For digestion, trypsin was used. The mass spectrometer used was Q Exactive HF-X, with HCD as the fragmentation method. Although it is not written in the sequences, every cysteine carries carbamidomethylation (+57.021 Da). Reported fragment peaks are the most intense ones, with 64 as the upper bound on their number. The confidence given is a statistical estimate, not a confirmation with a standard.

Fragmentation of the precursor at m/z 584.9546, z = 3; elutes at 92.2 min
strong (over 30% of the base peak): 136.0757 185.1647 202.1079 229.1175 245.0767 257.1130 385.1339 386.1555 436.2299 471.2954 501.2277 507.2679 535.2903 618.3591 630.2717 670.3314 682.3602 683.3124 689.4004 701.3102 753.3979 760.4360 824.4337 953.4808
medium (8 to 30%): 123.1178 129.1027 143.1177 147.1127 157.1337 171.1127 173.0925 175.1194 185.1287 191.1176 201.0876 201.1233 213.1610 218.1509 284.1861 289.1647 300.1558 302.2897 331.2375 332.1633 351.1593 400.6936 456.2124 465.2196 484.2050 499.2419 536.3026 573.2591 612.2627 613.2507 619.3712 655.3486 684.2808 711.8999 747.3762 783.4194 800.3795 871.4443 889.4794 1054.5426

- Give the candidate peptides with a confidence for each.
  QSDAVEAVEAAFGM[Oxidation]LAK
How sure: 0.99

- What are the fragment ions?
  682.3602: y6 | 701.3102: b7 | 535.2903: y5 | 753.3979: y7 | 824.4337: y8 | 630.2717: b6 | 618.3591: y6-CH4SO | 953.4808: y9 | 689.4004: y7-CH4SO | 760.4360: y8-CH4SO | 385.1339: b4-NH3 | 471.2954: y5-CH4SO | 501.2277: b5 | 147.1127: y1 | 612.2627: b6-H2O | 889.4794: y9-CH4SO | 684.2808: b7-NH3 | 484.2050: b5-NH3 | 300.1558: internal-AVE | 800.3795: b8 | 129.1027: y1-H2O | 332.1633: internal-M[Oxidation]LA | 201.1233: y2-NH3 | 218.1509: y2 | 613.2507: b6-NH3 | 465.2196: internal-FGM[Oxidation]L | 331.2375: y3

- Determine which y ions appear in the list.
  y1, y2, y3, y5, y6, y7, y8 and y9.